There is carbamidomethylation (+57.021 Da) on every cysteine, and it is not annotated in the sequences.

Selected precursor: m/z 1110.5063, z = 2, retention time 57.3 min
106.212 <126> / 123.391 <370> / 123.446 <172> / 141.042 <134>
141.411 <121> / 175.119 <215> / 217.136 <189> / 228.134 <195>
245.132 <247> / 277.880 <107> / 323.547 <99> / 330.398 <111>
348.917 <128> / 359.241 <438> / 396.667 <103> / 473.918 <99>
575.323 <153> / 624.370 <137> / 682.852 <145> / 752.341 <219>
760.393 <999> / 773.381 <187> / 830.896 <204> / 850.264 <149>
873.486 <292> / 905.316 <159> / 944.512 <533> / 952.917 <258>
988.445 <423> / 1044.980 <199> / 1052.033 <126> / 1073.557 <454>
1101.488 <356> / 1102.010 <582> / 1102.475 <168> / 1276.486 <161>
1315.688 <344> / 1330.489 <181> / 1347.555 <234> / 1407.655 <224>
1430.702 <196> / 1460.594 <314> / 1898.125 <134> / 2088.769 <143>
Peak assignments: 175.119 y1; 359.241 y3; 575.323 y5; 760.393 y7; 873.486 y8; 944.512 y9; 1073.557 y10; 1315.688 y12; 1430.702 y13; 773.381 y14 2+; 830.896 y15 2+; 952.917 y17 2+; 988.445 y18 2+; 1044.980 y19 2+; 245.132 b2; 905.316 b8; 1276.486 b11; 1347.555 b12; 1460.594 b13; 1330.489 b12-NH3; 217.136 a2; 1101.488 parent-H2O 2+; 1102.010 parent-NH3 2+
Leading candidate: MLAEDDDDNKEAIGQTDALR - 99%
Monoisotopic mass: 2219.0012 Da | Error: -1.4 ppm | Explained intensity: 70% | Backbone bonds with an ion: 14 of 19 | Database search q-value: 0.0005 | Taxon: Marchantia polymorpha | Measured neutral mass: 2218.998 Da | Residues the ladder does not order: E4-D5, N9-K10, G14-Q15, T16-D17, A18-L19

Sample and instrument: The analysed material came from Marchantia polymorpha. The digestion used trypsin. Setup: Q Exactive Plus, HCD.